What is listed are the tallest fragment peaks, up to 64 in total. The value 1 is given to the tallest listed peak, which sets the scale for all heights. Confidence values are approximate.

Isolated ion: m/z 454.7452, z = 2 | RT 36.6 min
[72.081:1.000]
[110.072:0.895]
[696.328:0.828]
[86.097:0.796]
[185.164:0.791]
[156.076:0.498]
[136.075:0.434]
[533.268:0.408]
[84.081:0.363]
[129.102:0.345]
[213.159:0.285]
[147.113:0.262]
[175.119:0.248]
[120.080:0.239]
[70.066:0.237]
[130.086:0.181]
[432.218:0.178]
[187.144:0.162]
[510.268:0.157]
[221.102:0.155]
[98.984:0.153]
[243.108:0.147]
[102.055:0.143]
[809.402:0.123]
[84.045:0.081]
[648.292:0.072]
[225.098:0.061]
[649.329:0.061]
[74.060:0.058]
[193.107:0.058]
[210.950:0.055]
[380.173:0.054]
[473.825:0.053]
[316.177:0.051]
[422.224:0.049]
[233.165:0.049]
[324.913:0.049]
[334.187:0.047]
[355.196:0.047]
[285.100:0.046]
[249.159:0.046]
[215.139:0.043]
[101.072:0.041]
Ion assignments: imm. V at 72.081, imm. T at 74.060, imm. E-H2O at 84.045, imm. L/I at 86.097, imm. E at 102.055, imm. Y at 136.075, y1 at 175.119, a2 at 185.164, b2 at 213.159, y4 at 432.218, y5 at 533.268, y6 at 696.328, y7 at 809.402
Proposed peptide: VLYTGAER [99%]
Molecular formula: C40H65N11O13
Calculated mass: 907.4763 Da
Matched intensity: 53%
Cleavages seen: 5 of 7
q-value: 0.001
From protein: Microprocessor complex subunit DGCR8 (DGCR8, Q8WYQ5)
Location: 135-142
Organism: Homo sapiens
Precursor neutral mass: 907.476 Da
Residues whose order the peaks leave open: G5-E7

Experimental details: The sample under study is from Homo sapiens. The sample: strain: HEK293T; material: cells (anti-FLAG immunoprecipitate); time: 48 h after transfection; extract: glycine eluate, trypsin digest. Peptides were generated by digestion with trypsin. Fragmentation was carried out by HCD, with Q Exactive as the instrument.